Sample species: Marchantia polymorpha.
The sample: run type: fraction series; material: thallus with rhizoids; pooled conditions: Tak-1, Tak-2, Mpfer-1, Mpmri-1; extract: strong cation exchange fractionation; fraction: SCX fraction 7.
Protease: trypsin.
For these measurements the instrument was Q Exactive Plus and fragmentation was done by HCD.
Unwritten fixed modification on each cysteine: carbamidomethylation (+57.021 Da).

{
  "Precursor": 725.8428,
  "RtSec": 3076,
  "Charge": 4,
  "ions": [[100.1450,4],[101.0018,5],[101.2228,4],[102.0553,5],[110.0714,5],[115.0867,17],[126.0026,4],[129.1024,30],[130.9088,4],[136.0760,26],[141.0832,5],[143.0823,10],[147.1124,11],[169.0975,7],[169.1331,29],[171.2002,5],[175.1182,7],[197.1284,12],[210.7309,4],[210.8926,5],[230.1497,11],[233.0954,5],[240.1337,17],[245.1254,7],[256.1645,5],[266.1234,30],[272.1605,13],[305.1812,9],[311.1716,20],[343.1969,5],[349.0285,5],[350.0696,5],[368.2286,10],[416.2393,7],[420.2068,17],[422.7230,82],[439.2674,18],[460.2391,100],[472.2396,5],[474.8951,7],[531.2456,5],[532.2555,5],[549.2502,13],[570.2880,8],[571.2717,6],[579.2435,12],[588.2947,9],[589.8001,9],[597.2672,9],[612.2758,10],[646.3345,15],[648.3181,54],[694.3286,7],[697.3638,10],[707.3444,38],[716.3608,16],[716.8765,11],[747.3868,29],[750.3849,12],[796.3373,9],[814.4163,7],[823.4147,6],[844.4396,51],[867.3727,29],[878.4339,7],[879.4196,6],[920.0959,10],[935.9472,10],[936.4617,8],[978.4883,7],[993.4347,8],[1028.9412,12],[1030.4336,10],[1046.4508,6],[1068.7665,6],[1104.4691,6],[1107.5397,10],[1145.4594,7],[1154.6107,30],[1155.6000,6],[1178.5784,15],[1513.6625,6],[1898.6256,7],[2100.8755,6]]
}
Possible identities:
1) AALGCHDAAYDENETKPAAAPVVEN[Deamidated]GTK [very strong]
Elemental formula: C122H190N34O46S
Cleavages seen: 15 of 27
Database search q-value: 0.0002
Precursor neutral mass: 2899.342 Da
Residues the ladder does not order: G4-A8, E12-K16, P17-A19, G26-T27
Explained peaks: 422.72 [y(8)²⁺] | 648.32 [y(6)] | 844.44 [y(8)] | 266.12 [y(5)-H2O²⁺] | 1154.61 [y(12)] | 129.10 [y(1)-H2O] | 169.13 [internal PV-CO] | 747.39 [y(7)] | 867.37 [b(9)] | 136.08 [imm Y] | 311.17 [internal PAAA] | 115.09 [a(2)] | 240.13 [internal PAA] | 420.21 [y(4)] | 549.25 [y(5)] | 1028.94 [b(20)²⁺] | 197.13 [internal PV] | 147.11 [y(1)] | 230.15 [y(2)-H2O] | 935.95 [y(18)²⁺] | 920.10 [y(26)³⁺] | 1030.43 [b(10)] | 368.23 [internal KPAA] | 143.08 [b(2)] | 796.34 [b(8)] | 305.18 [y(3)] | 993.43 [b(19)²⁺] | 878.43 [y(17)²⁺] | 1145.46 [b(11)] | 169.10 [internal PA] | 256.16 [b(3)] | 102.06 [imm E] | 531.25 [y(5)-H2O] | 110.07 [imm H]